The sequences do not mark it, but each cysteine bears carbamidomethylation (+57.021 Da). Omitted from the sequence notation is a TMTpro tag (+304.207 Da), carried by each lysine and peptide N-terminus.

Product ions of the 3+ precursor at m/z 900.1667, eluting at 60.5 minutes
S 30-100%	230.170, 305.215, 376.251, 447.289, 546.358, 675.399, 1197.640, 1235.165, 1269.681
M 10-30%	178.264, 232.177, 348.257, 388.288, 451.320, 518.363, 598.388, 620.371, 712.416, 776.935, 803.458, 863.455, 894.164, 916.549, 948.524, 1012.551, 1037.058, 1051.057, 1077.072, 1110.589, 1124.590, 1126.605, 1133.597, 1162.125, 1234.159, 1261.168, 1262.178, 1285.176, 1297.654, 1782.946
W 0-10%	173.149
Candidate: AAVEQLTEEQKNEFK + a sodium ion in place of a proton (+21.982 Da) (site open), probable, 90%
Source protein: Troponin C, slow skeletal and cardiac muscles (Tnnc1, P19123)
Protein positions: 7-21
Precursor neutral mass: 2697.478 Da
Peaks accounted for: 305.22: intact tag; 348.26: a1; 376.25: b1; 447.29: b2; 451.32: y1; 518.36: a3; 546.36: b3; 598.39: y2; 675.40: b4; 712.42: y6^2; 776.94: y7^2; 803.46: b5; 863.46: y4; 894.16: parent-18^3; 916.55: b6; 948.52: y10^2; 1012.55: y11^2; 1051.06: b13^2; 1077.07: y12^2; 1124.59: b14^2; 1126.61: y13^2; 1162.13: y14^2; 1782.95: y9

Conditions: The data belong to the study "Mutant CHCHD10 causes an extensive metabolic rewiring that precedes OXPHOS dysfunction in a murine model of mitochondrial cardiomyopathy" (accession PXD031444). Source organism: Mus musculus. Experimental condition: material: heart. Proteins were subjected to digestion with trypsin. Fragmentation: HCD; instrument: Orbitrap Fusion Lumos.